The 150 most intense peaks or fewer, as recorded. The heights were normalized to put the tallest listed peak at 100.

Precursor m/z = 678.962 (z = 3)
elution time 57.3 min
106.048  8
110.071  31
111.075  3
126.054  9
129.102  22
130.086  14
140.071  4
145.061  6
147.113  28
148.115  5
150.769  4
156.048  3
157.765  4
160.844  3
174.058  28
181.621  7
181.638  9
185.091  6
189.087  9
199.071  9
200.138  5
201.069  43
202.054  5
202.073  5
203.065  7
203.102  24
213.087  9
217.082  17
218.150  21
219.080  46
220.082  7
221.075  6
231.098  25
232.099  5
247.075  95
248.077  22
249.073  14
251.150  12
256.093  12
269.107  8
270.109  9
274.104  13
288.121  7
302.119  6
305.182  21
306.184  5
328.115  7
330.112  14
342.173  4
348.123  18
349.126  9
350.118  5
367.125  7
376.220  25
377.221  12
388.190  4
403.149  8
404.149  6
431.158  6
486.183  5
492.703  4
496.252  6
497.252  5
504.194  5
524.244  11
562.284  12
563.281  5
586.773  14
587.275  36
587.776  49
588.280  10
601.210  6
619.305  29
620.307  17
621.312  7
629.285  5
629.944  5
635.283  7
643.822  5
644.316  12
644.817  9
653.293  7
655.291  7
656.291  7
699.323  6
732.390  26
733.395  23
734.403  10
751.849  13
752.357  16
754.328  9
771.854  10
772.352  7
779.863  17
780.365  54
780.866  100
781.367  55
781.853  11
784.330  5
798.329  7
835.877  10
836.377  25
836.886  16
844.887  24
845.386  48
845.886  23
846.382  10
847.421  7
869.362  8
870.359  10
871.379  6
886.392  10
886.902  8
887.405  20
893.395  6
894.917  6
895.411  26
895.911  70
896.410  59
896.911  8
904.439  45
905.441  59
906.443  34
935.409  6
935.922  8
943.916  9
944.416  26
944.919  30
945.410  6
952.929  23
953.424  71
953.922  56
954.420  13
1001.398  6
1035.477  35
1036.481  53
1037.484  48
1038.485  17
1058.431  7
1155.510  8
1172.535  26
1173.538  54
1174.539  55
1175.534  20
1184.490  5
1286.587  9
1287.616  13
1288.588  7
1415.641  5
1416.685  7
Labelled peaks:
  147.11 y1 +K
  218.15 y2 +A
  305.18 y3 +S
  376.22 y4 +A
  562.28 y6 +GE
  619.31 y7 +G
  732.39 y8 +L
  847.42 y9 +D
  904.44 y10 +G
  1035.48 y11 +M
  1172.54 y12 +H
  586.77 y12++
  779.86 y16++
  894.92 y18++ +TE
  635.28 y19+++ +D
  247.08 b2 +MD
  348.12 b3 +T
  129.10 y1-H2O
  130.09 y1-NH3
  200.14 y2-H2O
  887.41 y10-NH3
  1155.51 y12-NH3
  699.32 y14-NH3++
  835.88 y17-NH3++
  886.39 y18-NH3++
  943.92 y19-NH3++
  330.11 b3-H2O
  219.08 a2
  256.09 int(EGS-H2O)
  270.11 int(TEG-H2O)
  274.10 int(EGS)
  288.12 int(TEG)
  403.15 int(DTEG)
  110.07 immonium H
  111.08 immonium H 13C
  148.12 y1 13C
  220.08 a2 13C
  248.08 b2 13C
  306.18 y3 13C
  349.13 b3 13C
  377.22 y4 13C
  620.31 y7 13C
  621.31 y7 13C2
  733.40 y8 13C
  734.40 y8 13C2
  886.90 y18-NH3++ 13C
Shortlist:
1. MDTEGSEIHMGDLGGEASAK: 0.99
Modifications: none
Formula: C81H131N23O34S2
Explained intensity: 31%
Bond coverage: 15 of 19
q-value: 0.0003
Cleavage: one end was not made by the enzyme
Order taken from the database: G5-I8, G15-E16

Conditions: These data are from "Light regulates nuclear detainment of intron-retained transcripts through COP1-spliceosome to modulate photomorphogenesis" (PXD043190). Organism of origin: Arabidopsis thaliana. The study asks how light and the E3 ligase COP1 control intron retention and nuclear detainment of intron-retained transcripts through the spliceosome during Arabidopsis seedling photomorphogenesis. For this proteomics part, tagged dominant cop1-6 suppressor proteins (DCS1–DCS6) were immunoprecipitated from overexpression lines, and co-purified proteins were identified to define the DCS interactomes and their links to the spliceosome. Conditions of this sample: genotype: DCS2 overexpression (YFP tag); treatment: immunoprecipitation bait DCS2 (YFP tag). Enzyme used for proteolysis: trypsin. Data were collected with HCD fragmentation on Orbitrap Fusion.